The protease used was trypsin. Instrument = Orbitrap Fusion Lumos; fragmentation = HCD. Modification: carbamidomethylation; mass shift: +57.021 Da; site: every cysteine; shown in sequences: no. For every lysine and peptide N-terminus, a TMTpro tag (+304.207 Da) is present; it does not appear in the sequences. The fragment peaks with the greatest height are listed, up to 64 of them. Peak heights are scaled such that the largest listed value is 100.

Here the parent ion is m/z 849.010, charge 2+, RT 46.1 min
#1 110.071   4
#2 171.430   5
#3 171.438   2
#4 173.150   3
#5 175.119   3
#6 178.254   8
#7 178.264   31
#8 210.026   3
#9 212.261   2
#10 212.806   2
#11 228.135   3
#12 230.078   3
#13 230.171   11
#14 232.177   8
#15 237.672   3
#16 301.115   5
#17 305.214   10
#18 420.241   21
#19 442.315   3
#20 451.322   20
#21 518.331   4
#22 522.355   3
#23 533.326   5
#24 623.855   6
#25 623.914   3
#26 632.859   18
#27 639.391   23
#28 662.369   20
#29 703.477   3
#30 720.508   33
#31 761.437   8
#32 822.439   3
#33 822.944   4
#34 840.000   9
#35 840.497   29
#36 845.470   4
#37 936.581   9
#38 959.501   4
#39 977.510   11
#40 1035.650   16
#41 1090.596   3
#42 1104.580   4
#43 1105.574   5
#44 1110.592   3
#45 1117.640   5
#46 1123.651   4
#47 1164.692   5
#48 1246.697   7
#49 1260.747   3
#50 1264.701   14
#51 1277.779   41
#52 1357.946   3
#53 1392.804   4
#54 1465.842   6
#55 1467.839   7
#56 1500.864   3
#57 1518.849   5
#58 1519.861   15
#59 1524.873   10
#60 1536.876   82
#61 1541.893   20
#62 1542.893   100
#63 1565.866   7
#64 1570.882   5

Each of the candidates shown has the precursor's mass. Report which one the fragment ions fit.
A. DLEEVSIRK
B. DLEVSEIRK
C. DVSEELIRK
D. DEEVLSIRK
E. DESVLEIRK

Choice B, DLEVSEIRK. The b and y ion matches total 14 for A, 16 for B, 9 for C, 9 for D and 9 for E.

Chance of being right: 0.99
Fragment assignments: 451.322 -> y1; 720.508 -> y3; 936.581 -> y5; 1035.650 -> y6; 518.331 -> y6^2; 1164.692 -> y7; 1277.779 -> y8; 639.391 -> y8^2; 420.241 -> b1; 533.326 -> b2; 662.369 -> b3; 761.437 -> b4; 977.510 -> b6; 1090.596 -> b7; 1246.697 -> b8; 623.855 -> b8^2; 703.477 -> y3-17; 1260.747 -> y8-17; 959.501 -> b6-18; 840.000 -> precursor-18^2; 840.497 -> precursor-17^2; 305.214 -> whole tag